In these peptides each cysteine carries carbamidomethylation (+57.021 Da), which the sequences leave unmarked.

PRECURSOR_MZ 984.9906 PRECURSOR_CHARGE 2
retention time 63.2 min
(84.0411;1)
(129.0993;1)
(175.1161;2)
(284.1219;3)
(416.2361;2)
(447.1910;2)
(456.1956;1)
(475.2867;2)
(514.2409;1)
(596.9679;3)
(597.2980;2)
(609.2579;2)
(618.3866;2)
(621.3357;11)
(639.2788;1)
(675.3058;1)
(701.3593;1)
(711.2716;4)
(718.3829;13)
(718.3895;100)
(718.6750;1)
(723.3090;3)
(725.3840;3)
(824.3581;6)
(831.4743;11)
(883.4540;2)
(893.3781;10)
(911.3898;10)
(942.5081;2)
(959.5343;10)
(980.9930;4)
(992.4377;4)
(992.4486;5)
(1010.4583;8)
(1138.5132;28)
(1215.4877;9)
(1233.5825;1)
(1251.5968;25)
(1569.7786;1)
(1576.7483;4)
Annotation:
175.1161: y1+
447.1910: b9-H2O++
456.1956: b9++
621.3357: y5+
701.3593: y6-NH3+
711.2716: b7+
718.3895: y6+
824.3581: b8+
831.4743: y7+
883.4540: y16-H2O++
893.3781: b9-H2O+
911.3898: b9+
942.5081: y8-NH3+
959.5343: y8+
992.4486: b10-H2O+
1010.4583: b10+
1138.5132: b11+
1233.5825: b12-H2O+
1251.5968: b12+
Likeliest peptide: NAGDHSEISVQLPGEIFR (probable)
Mods: none
Theoretical neutral mass: 1967.9701 Da
Error: -1.8 ppm
Intensity explained: 79%
Bond coverage: 8 of 17
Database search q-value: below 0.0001
Protein match: DUF302 domain-containing protein (CSP5_1827, A0A1N5WJ66)
Organism: Cuniculiplasma divulgatum
Observed mass: 1967.967 Da
Residues the ladder does not order: N1-E7, G14-F17

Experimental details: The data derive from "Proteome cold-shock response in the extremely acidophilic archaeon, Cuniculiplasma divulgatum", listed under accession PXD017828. Sample from Cuniculiplasma divulgatum. Conditions of this sample: strain: S5 (JCM 30642T); material: cells; medium: modified DSMZ medium 88. Enzymatic digestion was performed using trypsin.